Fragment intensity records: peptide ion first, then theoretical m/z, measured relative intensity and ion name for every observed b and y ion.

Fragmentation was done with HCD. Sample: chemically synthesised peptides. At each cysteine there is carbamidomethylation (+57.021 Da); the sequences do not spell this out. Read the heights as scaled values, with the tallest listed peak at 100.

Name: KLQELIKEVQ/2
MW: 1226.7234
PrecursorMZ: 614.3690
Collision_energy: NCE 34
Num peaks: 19
147.08 100 y1
242.19 26 b2
246.14 44 y2
370.24 12 b3
375.19 3 y3
491.80 34 b8(2+)
499.29 10 b4
503.28 44 y4
541.33 22 b9(2+)
612.37 26 b5
616.37 18 y5
725.46 41 b6
729.45 10 y6
853.55 10 b7
858.49 10 y7
982.59 16 b8
986.55 10 y8
1081.66 14 b9
1099.64 10 y9

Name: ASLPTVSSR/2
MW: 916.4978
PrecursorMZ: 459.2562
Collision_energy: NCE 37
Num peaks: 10
159.08 6 b2
175.12 8 y1
262.15 3 y2
323.68 24 y6(2+)
349.18 14 y3
448.25 27 y4
549.30 49 y5
646.35 100 y6
759.44 4 y7
846.47 2 y8

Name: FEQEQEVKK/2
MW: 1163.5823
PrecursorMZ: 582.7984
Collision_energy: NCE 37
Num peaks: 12
147.11 79 y1
275.21 70 y2
277.12 74 b2
374.28 43 y3
405.18 32 b3
503.32 25 y4
509.26 18 y8(2+)
534.22 17 b4
631.38 29 y5
760.42 82 y6
888.48 100 y7
1017.52 49 y8

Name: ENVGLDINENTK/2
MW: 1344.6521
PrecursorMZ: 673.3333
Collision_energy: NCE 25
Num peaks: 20
147.11 3 y1
244.09 55 b2
248.16 4 y2
343.16 16 b3
362.20 7 y3
400.18 7 b4
473.75 3 y8(2+)
491.25 7 y4
502.26 2 y9(2+)
513.27 6 b5
551.79 18 y10(2+)
605.29 31 y5
608.81 2 y11(2+)
628.29 3 b6
718.37 24 y6
741.38 2 b7
833.40 86 y7
946.48 23 y8
1003.51 100 y9
1102.57 24 y10

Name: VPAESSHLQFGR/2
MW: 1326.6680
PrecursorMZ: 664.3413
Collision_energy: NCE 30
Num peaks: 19
175.12 3 y1
197.13 7 b2
232.14 3 y2
268.17 3 b3
379.21 7 y3
397.21 4 b4
466.24 3 y8(2+)
507.27 7 y4
530.76 7 y9(2+)
566.28 10 y10(2+)
614.81 100 y11(2+)
620.35 7 y5
757.41 8 y6
821.42 2 b8
844.44 8 y7
931.47 17 y8
1060.52 9 y9
1131.55 17 y10
1228.61 4 y11

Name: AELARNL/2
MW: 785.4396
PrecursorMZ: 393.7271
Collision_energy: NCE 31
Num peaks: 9
132.10 2 y1
201.09 31 b2
246.14 2 y2
293.69 1 y5(2+)
402.25 9 y3
473.28 71 y4
586.37 100 y5
655.35 2 b6
715.41 13 y6